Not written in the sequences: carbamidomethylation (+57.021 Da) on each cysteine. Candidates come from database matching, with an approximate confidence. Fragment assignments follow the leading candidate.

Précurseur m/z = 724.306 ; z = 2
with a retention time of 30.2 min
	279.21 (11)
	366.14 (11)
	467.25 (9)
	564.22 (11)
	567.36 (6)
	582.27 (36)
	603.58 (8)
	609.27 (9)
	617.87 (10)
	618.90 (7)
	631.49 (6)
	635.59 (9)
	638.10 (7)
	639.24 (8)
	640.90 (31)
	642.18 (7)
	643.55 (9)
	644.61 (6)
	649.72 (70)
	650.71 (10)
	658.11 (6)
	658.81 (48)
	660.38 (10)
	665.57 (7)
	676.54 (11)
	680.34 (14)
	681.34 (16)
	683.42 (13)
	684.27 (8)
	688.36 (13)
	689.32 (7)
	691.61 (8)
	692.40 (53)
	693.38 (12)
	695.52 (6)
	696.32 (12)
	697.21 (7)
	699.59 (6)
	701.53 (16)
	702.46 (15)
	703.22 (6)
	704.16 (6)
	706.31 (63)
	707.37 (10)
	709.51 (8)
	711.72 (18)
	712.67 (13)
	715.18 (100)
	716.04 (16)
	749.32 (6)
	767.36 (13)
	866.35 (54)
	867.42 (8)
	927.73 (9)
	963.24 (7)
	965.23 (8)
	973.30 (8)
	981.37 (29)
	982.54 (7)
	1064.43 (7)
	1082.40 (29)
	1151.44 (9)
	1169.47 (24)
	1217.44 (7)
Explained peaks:
mz,ion
279.21,y2 +M[+15.9949]L
366.14,y3 +S
467.25,y4 +T
582.27,y5 +D
681.34,y6 +V
767.36,b6
866.35,b7 +V
981.37,b8 +D
1082.40,b9 +T
1169.47,b10 +S
658.81,b11++ +M[+15.9949]
564.22,y5-H2O
749.32,b6-H2O
963.24,b8-H2O
1064.43,b9-H2O
1151.44,b10-H2O
715.18,parent-H2O++
867.42,b7 iso1
982.54,b8 iso1
Best match: SYHYSEVDTSM[+15.9949]L
Match probability: 99%
PTMs: oxidation on M11 | Chemical formula: C62H90N14O24S | Monoisotopic mass: 1446.5973 Da | Matched intensity: 42% | Bonds covered: 6 of 11 | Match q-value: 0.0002 | Precursor neutral mass: 1446.597 Da | Termini: one end was not made by the enzyme

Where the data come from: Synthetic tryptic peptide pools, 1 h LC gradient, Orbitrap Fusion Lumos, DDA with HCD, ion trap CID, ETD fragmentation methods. Experimental condition: run type: standard; material: synthetic tryptic peptide pool. Which fragmentation method? CID. Low-resolution MS/MS; allow 0.5 m/z on fragment masses. Origin: chemical peptide synthesis.